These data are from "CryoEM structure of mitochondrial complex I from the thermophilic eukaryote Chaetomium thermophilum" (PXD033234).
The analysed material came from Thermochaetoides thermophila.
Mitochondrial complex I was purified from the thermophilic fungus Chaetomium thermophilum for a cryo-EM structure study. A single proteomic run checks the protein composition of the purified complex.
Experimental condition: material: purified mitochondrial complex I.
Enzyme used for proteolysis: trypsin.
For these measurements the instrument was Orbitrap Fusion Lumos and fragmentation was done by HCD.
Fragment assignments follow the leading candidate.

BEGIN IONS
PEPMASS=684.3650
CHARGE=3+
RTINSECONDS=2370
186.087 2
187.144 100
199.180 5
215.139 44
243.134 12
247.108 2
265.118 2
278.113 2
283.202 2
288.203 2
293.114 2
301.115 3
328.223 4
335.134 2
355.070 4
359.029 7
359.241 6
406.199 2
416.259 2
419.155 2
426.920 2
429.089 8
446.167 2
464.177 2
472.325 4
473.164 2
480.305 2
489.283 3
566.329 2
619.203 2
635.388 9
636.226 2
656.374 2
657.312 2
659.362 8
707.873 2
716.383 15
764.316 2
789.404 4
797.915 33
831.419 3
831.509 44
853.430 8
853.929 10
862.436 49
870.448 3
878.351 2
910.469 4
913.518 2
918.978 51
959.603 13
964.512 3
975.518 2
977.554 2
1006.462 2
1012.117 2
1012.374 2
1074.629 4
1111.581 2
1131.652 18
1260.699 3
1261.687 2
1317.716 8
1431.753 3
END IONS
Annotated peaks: y2 +IR at 288.203, y3 +A at 359.241, y4 +L at 472.325, y5 +Y at 635.388, y7 +PV at 831.509, y7++ at 416.259, y8 +K at 959.603, y8++ at 480.305, y9 +D at 1074.629, y10 +G at 1131.652, y10++ at 566.329, y11 +E at 1260.699, y12 +G at 1317.716, y12++ at 659.362, y13 +N at 1431.753, y13++ at 716.383, y14++ +Y at 797.915, y15++ +E at 862.436, y16++ +I at 918.978, y17++ +L at 975.518, b2 +TL at 215.139, b3 +I at 328.223, y13-NH3++ at 707.873, y14-NH3++ at 789.404, y15-H2O++ at 853.430, y15-NH3++ at 853.929, y16-NH3++ at 910.469, a2 at 187.144, int IE at 243.134, int EY-CO at 265.118, int YN at 278.113, int EY at 293.114, int NGE at 301.115, int YNG at 335.134, int IEY at 406.199, int EYNG at 464.177
Best candidate: TLIEYNGEGDKPVYLAIR
P(correct): 99%
Chemical formula: C93H147N23O29
Bonds covered: 15 of 17
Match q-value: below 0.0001
Protein match: Putative heme binding protein (CTHT_0035090, G0S6P2)
Organism: Chaetomium thermophilum
Measured neutral mass: 2050.073 Da